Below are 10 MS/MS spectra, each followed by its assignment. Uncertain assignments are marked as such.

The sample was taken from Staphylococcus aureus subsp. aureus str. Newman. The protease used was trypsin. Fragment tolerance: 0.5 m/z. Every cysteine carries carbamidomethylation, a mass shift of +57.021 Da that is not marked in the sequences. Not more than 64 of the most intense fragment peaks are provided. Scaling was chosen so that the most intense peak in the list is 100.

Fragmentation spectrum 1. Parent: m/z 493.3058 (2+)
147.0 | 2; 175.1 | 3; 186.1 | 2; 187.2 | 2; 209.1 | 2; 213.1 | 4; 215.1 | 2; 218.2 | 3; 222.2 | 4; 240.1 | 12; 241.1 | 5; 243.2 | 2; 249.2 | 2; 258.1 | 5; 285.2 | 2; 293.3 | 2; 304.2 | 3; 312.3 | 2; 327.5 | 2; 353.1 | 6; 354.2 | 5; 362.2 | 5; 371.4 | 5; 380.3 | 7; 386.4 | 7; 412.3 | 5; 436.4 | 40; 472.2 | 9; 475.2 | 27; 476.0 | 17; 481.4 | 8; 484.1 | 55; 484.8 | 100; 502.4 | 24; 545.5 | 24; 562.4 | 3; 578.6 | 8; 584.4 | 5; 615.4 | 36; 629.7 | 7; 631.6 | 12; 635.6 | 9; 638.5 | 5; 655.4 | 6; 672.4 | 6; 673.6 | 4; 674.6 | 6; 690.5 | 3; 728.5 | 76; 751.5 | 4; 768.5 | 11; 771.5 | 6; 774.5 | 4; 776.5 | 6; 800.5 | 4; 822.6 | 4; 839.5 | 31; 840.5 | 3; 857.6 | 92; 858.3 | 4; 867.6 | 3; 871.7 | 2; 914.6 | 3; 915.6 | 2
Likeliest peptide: KELIGNIAK
Confidence: 0.99
Backbone bonds with an ion: 7 of 8; Protein match: Alpha-acetolactate synthase (alsS, A0A0H3KI69)
Peak labels:
  147.0 y1
  218.2 y2
  240.1 b2-H2O
  258.1 b2
  371.4 b3
  484.1 prec-H2O++
  502.4 y5
  615.4 y6
  655.4 b6
  728.5 y7
  751.5 b7-NH3
  768.5 b7
  839.5 b8
  857.6 y8

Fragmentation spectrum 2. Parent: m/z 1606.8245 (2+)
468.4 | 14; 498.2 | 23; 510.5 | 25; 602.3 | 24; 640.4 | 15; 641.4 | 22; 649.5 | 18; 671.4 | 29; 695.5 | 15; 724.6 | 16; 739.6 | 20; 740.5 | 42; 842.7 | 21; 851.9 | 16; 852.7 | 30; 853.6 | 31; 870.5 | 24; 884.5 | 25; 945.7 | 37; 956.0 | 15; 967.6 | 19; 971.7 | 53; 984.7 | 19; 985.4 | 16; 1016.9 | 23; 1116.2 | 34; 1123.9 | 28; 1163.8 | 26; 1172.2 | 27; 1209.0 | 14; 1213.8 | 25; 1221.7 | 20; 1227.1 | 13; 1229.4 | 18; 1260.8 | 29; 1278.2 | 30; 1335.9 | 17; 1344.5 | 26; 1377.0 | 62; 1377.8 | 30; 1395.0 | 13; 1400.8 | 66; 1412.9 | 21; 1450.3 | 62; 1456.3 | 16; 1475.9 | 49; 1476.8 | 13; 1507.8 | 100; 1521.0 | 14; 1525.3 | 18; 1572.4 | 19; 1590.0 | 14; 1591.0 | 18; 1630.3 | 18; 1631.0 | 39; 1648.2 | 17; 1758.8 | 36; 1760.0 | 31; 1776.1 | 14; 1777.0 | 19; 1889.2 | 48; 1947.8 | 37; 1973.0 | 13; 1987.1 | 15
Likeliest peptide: QADVIMVLLPDEIQGDVYKNEIEPNLEK
Confidence: 0.90
Backbone bonds with an ion: 11 of 27; Protein match: Ketol-acid reductoisomerase (NADP(+)) (ilvC, A6QIQ2)
Peak labels:
  510.5 b5-NH3
  640.4 b6-H2O
  641.4 b6-NH3
  739.6 b7-H2O
  740.5 b7-NH3
  842.7 y7
  852.7 b8-H2O
  853.6 b8-NH3
  870.5 b8
  971.7 y8
  1172.2 y20++
  1213.8 y10
  1377.0 y11
  1412.9 b25++
  1475.9 y12
  1476.8 y12 isotope
  1591.0 y13
  1648.2 y14
  1776.1 y15
  1777.0 y15 isotope
  1889.2 y16

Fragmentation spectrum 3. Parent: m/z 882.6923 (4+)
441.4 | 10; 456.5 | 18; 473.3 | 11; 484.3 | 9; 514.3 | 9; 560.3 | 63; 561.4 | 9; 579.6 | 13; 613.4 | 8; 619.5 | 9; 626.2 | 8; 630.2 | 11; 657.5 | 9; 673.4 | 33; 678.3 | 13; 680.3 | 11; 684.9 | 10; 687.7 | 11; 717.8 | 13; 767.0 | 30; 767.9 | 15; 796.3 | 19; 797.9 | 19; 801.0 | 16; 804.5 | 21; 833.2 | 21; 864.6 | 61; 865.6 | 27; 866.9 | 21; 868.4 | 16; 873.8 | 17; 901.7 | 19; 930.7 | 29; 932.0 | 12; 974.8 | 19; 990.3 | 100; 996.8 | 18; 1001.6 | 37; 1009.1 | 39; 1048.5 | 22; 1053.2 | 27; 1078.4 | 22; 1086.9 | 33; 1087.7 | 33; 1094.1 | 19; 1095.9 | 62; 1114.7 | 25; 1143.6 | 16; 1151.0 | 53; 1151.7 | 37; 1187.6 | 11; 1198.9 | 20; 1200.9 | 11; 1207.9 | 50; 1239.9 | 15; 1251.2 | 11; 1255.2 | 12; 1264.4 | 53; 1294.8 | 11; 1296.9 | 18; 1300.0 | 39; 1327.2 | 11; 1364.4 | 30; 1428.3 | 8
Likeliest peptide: AQQFINEEVQSVEDAIKGAQDIIAEQISDNPK
Confidence: 0.90
Backbone bonds with an ion: 11 of 31; Protein match: S1 RNA binding domain protein (NWMN_1969, A0A0H3KHW5)
Peak labels:
  473.3 y4
  560.3 y5
  561.4 y5 isotope
  673.4 y6
  901.7 b16++
  930.7 y8
  1001.6 y9
  1078.4 y20++
  1114.7 y10
  1151.0 b21++
  1187.6 b10
  1198.9 b22-H2O++
  1207.9 b22++
  1264.4 b23++
  1300.0 b24++
  1364.4 b25++
  1428.3 b26++

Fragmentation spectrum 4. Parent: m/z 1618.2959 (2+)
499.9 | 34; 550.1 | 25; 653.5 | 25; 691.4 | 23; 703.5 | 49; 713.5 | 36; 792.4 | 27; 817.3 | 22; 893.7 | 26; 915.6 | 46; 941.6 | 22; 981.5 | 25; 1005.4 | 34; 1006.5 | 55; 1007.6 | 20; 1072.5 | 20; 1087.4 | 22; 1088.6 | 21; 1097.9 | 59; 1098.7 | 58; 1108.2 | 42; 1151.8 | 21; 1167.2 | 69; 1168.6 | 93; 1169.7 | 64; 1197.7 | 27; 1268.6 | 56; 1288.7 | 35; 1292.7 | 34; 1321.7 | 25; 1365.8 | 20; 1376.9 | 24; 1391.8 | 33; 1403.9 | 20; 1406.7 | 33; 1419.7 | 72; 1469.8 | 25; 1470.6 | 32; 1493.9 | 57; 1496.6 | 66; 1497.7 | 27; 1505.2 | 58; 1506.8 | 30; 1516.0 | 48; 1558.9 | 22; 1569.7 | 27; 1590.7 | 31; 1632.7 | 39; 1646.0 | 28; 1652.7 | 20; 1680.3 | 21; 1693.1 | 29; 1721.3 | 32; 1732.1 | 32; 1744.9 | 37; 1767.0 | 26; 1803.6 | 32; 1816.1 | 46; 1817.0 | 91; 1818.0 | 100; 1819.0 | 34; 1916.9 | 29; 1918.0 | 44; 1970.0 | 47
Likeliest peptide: no confident match

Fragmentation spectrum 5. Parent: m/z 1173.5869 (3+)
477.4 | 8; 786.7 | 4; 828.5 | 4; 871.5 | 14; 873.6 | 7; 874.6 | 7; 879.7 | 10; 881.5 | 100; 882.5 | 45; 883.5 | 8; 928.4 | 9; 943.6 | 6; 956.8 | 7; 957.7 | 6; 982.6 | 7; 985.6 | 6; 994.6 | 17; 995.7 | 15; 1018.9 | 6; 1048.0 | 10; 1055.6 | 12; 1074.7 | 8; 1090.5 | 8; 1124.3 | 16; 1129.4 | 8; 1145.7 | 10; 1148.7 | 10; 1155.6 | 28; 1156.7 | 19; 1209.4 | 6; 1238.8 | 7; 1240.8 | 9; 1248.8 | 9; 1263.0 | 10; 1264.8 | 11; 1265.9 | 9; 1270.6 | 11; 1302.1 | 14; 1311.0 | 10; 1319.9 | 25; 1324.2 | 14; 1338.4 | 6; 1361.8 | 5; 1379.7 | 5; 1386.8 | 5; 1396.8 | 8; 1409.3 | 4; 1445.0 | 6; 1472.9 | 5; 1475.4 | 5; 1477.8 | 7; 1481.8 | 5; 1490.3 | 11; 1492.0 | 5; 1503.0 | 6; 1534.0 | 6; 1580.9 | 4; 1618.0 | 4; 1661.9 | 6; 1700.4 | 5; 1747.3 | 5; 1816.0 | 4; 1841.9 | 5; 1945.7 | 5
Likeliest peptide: SDIVAFIFNVTFEALSSSCTVVSPQIASARQSS
Confidence: 0.35
Not ruled out: QGRLITTHAPFGYDYHNGTFIINQNESPTVK (0.10)
Peak labels, taking the likeliest candidate:
  477.4 y4
  1018.9 y20++
  1841.9 b17

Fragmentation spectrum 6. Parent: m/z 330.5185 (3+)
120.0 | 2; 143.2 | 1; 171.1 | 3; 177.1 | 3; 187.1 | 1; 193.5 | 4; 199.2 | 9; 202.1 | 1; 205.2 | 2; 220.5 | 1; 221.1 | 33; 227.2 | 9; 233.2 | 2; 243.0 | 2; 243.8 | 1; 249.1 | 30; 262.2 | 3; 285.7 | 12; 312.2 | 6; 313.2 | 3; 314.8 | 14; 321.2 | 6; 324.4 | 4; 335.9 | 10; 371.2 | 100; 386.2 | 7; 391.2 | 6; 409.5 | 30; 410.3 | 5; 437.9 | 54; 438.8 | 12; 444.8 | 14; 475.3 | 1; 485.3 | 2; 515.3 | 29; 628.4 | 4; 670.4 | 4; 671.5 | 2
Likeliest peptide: unknown

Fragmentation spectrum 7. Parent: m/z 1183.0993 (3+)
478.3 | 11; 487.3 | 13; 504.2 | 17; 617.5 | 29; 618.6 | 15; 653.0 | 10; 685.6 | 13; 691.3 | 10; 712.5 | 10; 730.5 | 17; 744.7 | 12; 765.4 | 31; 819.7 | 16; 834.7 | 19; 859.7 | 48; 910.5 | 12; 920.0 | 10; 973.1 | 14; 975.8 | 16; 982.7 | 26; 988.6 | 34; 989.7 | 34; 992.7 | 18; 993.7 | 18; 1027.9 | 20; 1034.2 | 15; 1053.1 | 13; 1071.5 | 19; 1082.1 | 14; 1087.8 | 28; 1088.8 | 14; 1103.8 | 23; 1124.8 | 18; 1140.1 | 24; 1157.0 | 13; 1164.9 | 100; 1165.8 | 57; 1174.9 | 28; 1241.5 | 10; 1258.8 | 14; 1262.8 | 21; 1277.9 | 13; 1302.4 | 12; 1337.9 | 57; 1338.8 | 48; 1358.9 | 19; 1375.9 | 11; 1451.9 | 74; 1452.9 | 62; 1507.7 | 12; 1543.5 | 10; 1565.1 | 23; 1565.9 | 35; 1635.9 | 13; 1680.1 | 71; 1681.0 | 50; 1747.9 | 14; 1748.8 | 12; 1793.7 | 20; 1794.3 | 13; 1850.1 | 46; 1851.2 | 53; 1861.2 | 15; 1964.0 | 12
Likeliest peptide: none found

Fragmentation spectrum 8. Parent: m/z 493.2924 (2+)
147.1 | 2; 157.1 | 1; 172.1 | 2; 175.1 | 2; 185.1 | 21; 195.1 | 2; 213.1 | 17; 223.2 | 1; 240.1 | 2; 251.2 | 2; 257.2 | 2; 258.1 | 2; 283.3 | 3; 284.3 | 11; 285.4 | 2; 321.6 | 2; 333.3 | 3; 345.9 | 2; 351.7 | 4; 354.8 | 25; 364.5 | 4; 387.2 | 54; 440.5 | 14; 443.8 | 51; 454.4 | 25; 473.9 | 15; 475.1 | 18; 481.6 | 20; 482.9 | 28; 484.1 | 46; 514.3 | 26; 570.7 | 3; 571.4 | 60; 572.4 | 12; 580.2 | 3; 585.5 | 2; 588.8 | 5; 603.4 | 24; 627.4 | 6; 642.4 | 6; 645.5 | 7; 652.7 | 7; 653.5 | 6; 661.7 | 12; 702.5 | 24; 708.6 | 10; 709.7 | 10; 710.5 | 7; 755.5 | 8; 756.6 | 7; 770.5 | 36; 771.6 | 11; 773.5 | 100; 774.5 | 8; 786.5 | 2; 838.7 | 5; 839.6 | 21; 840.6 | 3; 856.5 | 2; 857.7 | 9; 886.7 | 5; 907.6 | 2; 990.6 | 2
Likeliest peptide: VLAVNRGEK
Confidence: 0.98
Backbone bonds with an ion: 7 of 8; Protein match: S1 RNA binding domain protein (NWMN_1969, A0A0H3KHW5)
Peak labels:
  147.1 y1
  185.1 a2
  195.1 b2-H2O
  213.1 b2
  284.3 b3
  333.3 y3
  351.7 y6++
  387.2 y7++
  443.8 y8++
  484.1 prec-H2O++
  585.5 y5-H2O
  603.4 y5
  653.5 b6
  702.5 y6
  710.5 b7
  755.5 y7-H2O
  773.5 y7
  774.5 y7 isotope
  839.6 b8
  840.6 b8 isotope
  886.7 y8

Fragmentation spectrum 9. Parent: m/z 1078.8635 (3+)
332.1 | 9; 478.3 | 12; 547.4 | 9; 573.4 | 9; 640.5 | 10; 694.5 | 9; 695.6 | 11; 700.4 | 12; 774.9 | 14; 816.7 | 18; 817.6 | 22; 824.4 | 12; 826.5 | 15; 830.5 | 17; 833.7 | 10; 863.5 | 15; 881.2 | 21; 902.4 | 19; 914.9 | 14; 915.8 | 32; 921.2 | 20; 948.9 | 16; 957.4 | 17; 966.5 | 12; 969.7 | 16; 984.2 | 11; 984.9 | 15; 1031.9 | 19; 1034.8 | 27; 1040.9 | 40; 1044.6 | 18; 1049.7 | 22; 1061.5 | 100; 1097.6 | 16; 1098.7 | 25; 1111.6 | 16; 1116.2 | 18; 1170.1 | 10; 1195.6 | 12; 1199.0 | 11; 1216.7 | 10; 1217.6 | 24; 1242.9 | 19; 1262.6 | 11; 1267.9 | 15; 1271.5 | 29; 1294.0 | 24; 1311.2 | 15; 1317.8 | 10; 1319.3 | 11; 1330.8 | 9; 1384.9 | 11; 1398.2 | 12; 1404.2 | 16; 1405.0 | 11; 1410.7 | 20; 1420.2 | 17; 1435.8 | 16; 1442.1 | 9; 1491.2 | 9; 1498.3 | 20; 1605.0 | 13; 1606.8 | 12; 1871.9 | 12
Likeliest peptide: GLQKIGVETGGDLKTAYADGGPIESGNTDGEGK
Confidence: 0.90
Backbone bonds with an ion: 4 of 32; Protein match: Phage major tail protein (NWMN_1890, A0A0H3K9I2)
Peak labels:
  902.4 b18++
  966.5 b10-NH3
  984.2 y20++
  1040.9 y21++
  1317.8 y14

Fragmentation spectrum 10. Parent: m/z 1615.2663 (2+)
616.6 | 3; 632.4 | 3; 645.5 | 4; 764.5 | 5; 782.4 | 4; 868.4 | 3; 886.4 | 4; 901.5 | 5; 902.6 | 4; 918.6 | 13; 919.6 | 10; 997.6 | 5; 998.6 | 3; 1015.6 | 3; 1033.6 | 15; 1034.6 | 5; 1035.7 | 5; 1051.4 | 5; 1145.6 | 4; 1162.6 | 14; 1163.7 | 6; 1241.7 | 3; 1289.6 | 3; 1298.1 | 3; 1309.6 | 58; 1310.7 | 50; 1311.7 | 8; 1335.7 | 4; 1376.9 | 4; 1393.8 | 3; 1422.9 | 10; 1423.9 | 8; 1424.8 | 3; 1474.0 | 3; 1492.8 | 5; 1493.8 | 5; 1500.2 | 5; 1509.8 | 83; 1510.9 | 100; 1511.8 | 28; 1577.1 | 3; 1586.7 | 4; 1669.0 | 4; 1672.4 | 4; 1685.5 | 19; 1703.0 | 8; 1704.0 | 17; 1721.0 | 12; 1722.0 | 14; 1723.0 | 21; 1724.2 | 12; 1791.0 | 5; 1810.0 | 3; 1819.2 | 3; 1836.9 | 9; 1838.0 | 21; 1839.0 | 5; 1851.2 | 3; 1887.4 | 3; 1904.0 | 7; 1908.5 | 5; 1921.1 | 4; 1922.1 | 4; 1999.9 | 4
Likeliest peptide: GGTTQAGLDTLSQYDLVSIFEDCLNAAVDR
Confidence: 0.90
Backbone bonds with an ion: 11 of 29; Protein match: Pyrroline-5-carboxylate reductase (proC, Q99TZ0)
Peak labels:
  645.5 y6
  901.5 y8-NH3
  902.6 b10
  918.6 y8
  919.6 y8 isotope
  997.6 b11-H2O
  1015.6 b11
  1033.6 y9
  1034.6 y9 isotope
  1145.6 y10-NH3
  1162.6 y10
  1163.7 y10 isotope
  1309.6 y11
  1310.7 y11 isotope
  1393.8 b14
  1422.9 y12
  1423.9 y12 isotope
  1492.8 y13-NH3
  1493.8 y13-NH3 isotope
  1509.8 y13
  1703.0 b17-H2O
  1704.0 b17-NH3 or y15-H2O
  1721.0 b17
  1722.0 y15
  1791.0 b18-NH3
  1836.9 y16
  1904.0 b19-NH3
  1921.1 b19
  1922.1 b19 isotope